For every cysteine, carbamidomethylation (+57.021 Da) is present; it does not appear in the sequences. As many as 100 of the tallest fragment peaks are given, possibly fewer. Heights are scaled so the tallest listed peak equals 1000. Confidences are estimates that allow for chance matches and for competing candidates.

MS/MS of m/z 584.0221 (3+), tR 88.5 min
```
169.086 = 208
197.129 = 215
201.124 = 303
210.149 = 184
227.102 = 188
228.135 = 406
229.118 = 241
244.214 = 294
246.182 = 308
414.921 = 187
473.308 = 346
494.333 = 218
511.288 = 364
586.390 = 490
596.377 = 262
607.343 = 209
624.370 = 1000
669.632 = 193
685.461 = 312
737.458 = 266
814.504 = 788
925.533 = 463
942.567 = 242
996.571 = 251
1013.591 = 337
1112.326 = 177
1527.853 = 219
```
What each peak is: 246.182 is y2+ | 473.308 is y4+ | 586.390 is y5+ | 685.461 is y6+ | 814.504 is y7+ | 942.567 is y8+ | 1013.591 is y9+ | 511.288 is b5+ | 624.370 is b6+ | 737.458 is b7+ | 925.533 is y8-NH3+ | 996.571 is y9-NH3+ | 227.102 is b2-NH3+ | 607.343 is b6-NH3+ | 596.377 is a6+ | 197.129 is internal PV | 201.124 is internal EV-CO | 228.135 is internal LN | 229.118 is internal EV | 494.333 is internal PVALL
Top hit: DKPVALLAQEVLNIVK [0.99]
Modifications: none; Theoretical neutral mass: 1749.0400 Da; Error: +2.5 ppm; Share of listed intensity explained: 83%; Protein match: U3 small nucleolar RNA-associated protein 20 domain-containing protein (EHI_148770, C4LT45); Measured neutral mass: 1749.044 Da

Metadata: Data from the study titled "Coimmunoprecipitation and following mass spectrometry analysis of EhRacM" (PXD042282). Material from Entamoeba histolytica HM-1:IMSS was analysed. Conditions of this sample: strain: HM-1:IMSS; material: trophozoites; genotype: HA-EhRacM overexpression; treatment: DSP crosslinking; medium: BIS medium; extract: anti-HA co-immunoprecipitation eluate. Digestion of the proteins employed trypsin. The instrument used was Orbitrap Fusion Lumos.